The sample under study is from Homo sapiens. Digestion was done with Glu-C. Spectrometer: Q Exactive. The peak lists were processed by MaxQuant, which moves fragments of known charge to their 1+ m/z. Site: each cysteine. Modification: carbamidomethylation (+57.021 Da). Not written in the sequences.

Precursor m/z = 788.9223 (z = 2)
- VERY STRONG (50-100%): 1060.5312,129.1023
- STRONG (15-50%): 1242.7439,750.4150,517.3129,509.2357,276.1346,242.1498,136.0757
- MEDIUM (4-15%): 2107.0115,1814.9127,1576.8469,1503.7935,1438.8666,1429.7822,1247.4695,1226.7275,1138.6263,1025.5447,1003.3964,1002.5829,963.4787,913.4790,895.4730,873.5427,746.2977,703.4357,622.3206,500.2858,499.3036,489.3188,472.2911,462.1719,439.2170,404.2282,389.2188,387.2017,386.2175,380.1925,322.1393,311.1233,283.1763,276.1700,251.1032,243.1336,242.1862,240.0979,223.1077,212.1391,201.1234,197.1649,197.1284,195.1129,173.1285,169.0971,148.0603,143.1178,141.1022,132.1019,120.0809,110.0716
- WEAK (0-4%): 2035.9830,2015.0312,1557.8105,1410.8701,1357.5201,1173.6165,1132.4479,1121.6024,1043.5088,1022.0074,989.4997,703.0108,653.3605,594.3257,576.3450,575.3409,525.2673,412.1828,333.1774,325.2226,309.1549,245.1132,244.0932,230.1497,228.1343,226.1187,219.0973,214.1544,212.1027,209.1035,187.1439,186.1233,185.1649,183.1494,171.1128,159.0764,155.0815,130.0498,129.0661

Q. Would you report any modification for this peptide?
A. No, there is none to report.

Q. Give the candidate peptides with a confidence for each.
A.
* KFQIPPNAELKYE: 99%

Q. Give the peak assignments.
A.
y9: 1060.53
b4: 517.31
immonium Y: 136.08
int PPNAE: 509.24
a4: 489.32
int PPNAEL: 622.32
immonium F: 120.08
y1: 148.06
b10: 1138.63
b9: 1025.54
y2: 311.12
y3: 439.22
b3: 404.23
int FQI: 389.22
b3-H2O: 386.22
b4-H2O: 499.30
int PPNA: 380.19
y8: 963.48
b2: 276.17
b12: 1429.78
b3-NH3: 387.20
b4-NH3: 500.29
y1-H2O: 130.05
y10: 1173.62
int PNAEL: 525.27
int PPN: 309.15
y9-NH3: 1043.51
b10-NH3: 1121.60
int PNAE: 412.18
int PNAELK: 653.36

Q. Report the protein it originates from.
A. Peptidyl-prolyl cis-trans isomerase FKBP4 (FKBP4, Q02790), residues 234 to 246.